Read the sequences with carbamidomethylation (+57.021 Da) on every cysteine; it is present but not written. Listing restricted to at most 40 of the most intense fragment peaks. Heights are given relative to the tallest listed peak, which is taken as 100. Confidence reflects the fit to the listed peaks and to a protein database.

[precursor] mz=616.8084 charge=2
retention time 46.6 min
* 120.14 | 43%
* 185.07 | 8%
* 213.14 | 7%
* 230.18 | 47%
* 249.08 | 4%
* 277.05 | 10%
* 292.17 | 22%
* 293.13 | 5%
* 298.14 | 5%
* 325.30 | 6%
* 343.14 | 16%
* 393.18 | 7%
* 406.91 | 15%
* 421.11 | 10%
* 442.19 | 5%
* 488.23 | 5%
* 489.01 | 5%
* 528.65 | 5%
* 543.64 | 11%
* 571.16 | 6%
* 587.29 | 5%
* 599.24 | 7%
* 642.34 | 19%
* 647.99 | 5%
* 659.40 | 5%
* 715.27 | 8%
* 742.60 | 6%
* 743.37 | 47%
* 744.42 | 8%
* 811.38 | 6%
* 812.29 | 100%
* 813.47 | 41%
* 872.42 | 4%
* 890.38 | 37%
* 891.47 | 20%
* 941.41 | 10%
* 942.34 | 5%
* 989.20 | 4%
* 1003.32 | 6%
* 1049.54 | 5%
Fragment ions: 120.14 (imm. F), 185.07 (y1), 213.14 (b2-NH3), 230.18 (b2), 277.05 (y5-H2O++), 298.14 (y2), 343.14 (b3), 442.19 (y4), 571.16 (y5), 642.34 (y6), 743.37 (y7), 744.42 (y7 13C), 872.42 (y8-H2O), 890.38 (y8), 891.47 (y8 13C)
Assignment: DNLFTAESGIR[Label:13C(6)15N(4)]
How sure: near certain, 99%
Modified residues: a heavy SILAC label on R11; Precursor error: -4.0 ppm; Matched intensity: 48%; Bonds covered: 8 of 10; Neutral mass: 1231.602 Da; Residues the ladder does not order: D1-N2, S8-G9

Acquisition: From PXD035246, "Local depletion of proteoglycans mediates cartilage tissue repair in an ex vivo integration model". Biological source: Sus scrofa domesticus. Conditions of this sample: material: articular cartilage explant; medium: SILAC DMEM with 10% dialyzed FBS, heavy arginine and lysine. The peptides result from digestion with trypsin. MS/MS on Orbitrap Fusion Lumos, fragmentation by HCD. Expect fragment mass errors of up to 0.5 m/z.